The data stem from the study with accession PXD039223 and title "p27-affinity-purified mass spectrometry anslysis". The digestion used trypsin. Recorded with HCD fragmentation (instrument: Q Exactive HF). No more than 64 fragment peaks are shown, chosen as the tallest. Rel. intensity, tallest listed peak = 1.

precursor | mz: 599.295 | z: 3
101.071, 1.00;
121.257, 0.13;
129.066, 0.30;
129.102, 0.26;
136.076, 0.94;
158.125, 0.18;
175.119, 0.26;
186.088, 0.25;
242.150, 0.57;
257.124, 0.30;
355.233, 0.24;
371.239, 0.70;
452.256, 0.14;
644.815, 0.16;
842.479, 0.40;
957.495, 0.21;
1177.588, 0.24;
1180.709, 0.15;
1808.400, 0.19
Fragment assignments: 101.071 = a2, 129.066 = b2, 136.076 = immonium Y, 175.119 = y1, 186.088 = internal GQ, 257.124 = b3, 371.239 = y3, 644.815 = y11-NH3++, 842.479 = y7, 957.495 = y8, 1177.588 = y10
Possible sequences:
- AGQYAQGYDSQQKPVR 90%
Mods: none; Molecular formula: C77H118N24O26; Calculated monoisotopic mass: 1794.8649 Da; Explained intensity: 72%; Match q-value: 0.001; Precursor neutral mass: 1794.863 Da